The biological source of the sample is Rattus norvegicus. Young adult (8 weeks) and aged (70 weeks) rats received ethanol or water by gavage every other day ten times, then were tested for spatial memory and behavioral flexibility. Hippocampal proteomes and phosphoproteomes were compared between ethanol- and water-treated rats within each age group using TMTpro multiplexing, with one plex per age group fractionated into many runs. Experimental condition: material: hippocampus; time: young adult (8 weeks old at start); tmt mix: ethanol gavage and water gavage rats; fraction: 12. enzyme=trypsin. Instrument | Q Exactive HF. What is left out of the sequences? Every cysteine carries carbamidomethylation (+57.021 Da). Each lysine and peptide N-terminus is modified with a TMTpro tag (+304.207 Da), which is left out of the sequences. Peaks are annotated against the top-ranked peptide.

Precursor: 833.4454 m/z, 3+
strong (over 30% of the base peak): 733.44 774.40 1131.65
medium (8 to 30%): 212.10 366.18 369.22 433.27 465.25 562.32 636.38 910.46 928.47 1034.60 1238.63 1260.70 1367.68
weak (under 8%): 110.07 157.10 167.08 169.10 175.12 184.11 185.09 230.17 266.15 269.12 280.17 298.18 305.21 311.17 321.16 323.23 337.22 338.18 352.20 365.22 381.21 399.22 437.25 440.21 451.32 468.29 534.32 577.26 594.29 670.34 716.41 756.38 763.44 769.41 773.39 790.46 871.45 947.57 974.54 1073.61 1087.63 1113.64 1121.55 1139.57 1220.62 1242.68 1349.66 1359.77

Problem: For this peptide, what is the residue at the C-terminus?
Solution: Arginine, symbol R.

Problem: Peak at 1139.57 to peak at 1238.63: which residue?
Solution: The two peaks differ by 99.06; this matches valine (V), residue mass 99.07.

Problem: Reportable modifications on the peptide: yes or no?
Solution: Modifications to report: none.

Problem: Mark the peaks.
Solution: y1 (175.12), y3 (369.22), y4 (468.29), y6 (636.38), y7 (733.44), y9 (947.57), y10 (1034.60), y11 (1131.65), y12 (1260.70), y13 (1359.77), b1 (433.27), b2 (562.32), b4 (774.40), b5 (871.45), b6 (928.47), b8 (1139.57), b9 (1238.63), b10 (1367.68), y3-NH3 (352.20), y7-NH3 (716.41), y11-H2O (1113.64), y12-H2O (1242.68), b4-H2O (756.38), b6-H2O (910.46), b8-H2O (1121.55), b9-H2O (1220.62), b10-H2O (1349.66), a2 (534.32), internal PS-CO (157.10), internal PS-H2O (167.08), internal PA (169.10), internal PN-CO (184.11), internal PS (185.09), internal PN (212.10), internal PPA (266.15), internal GPN (269.12), internal PSI-H2O (280.17), internal PSI (298.18), internal PNV (311.17), internal PPAV (365.22), internal PGPN (366.18), internal PSIT (399.22), internal PNVE (440.21), internal PGPNV (465.25), internal PGPNVE (594.29), whole tag (305.21)

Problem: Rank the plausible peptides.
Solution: QEPDPGPNVEPSITPPAVPPR
Assignment confidence: 0.99

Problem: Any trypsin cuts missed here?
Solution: None present.

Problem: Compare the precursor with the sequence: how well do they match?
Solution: Taking 833.4452 as the calculated m/z, the error equals +0.3 ppm.

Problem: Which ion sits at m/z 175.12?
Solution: m/z 175.12 represents y1, namely the last residue (R), charge 1+.